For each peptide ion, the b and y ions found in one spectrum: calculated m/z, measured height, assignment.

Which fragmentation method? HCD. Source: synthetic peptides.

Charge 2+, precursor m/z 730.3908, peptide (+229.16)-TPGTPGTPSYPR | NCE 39
175.119 509 y1
272.172 220 y2
331.218 999 b1
435.235 60 y3
437.725 20 y8++
485.292 90 b3
586.340 290 b4
619.320 240 y5
720.367 50 y6
740.414 60 b6
777.389 60 y7
841.462 140 b7
874.442 350 y8
975.489 50 y9
1025.547 50 b9
1032.511 70 y10
1129.564 739 y11

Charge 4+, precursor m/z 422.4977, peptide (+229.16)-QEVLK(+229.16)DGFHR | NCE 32
120.081 70 Imm-F
156.593 40 y2++
175.119 190 y1
230.127 20 y3++
258.638 100 y4++
312.178 140 y2
316.151 30 y5++
358.229 310 b1
367.884 10 y7+++
487.271 999 b2
494.780 719 y6++
516.268 290 y4
528.845 70 b5++
551.322 619 y7++
586.340 519 b3
600.856 50 y8++
614.869 70 b7++
631.295 210 y5
665.377 10 y9++
699.424 10 b4

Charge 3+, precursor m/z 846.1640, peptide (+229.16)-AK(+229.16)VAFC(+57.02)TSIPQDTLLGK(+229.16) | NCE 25
376.276 74 y1
433.297 185 y2
546.381 148 y3
550.829 481 y8++
607.371 37 y9++
618.862 37 b7++
659.465 37 y4
662.378 333 b8++
718.920 999 b9++
760.513 74 y5
831.476 111 b11++
875.540 37 y6
888.990 111 b12++
939.513 74 b13++
940.013 37 y15++
996.055 74 b14++
1052.597 111 b15++
1100.651 777 y8
1436.834 222 b9

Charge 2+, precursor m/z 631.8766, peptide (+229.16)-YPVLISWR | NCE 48
175.119 779 y1
361.198 190 y2
393.234 999 b1
448.230 150 y3
490.286 190 b2
589.355 669 b3
702.439 380 b4
773.467 60 y6
815.523 50 b5
870.520 310 y7
902.555 30 b6

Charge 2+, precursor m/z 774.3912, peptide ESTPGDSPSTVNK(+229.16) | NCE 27
376.276 50 y1
437.763 50 y6++
481.279 30 y7++
490.319 170 y2
589.387 60 y3
615.830 999 y10++
666.354 170 y11++
674.263 30 b7
690.435 40 y4
777.467 40 y5
874.520 290 y6
961.552 90 y7
1076.578 30 y8
1133.600 40 y9
1230.653 70 y10

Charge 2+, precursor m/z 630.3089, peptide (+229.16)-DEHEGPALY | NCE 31
182.081 20 y1
295.165 40 y2
345.197 50 b1
370.674 90 b4++
399.185 450 b5++
447.711 440 b6++
463.255 30 y4
474.240 130 b2
483.230 999 b7++
539.772 140 b8++
611.299 200 b3
740.341 200 b4
797.363 250 b5
965.453 60 b7

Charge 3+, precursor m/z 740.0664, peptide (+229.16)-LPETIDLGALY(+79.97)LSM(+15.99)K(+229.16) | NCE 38
343.254 490 b1
376.276 879 y1
523.311 270 y2
569.350 240 b3
610.343 699 y3
670.397 400 b4
723.427 360 y4
783.481 180 b5
898.508 999 b6
966.457 220 y5
1011.592 130 b7
1068.614 290 b8
1079.541 70 y6
1139.651 390 b9
1252.735 50 b10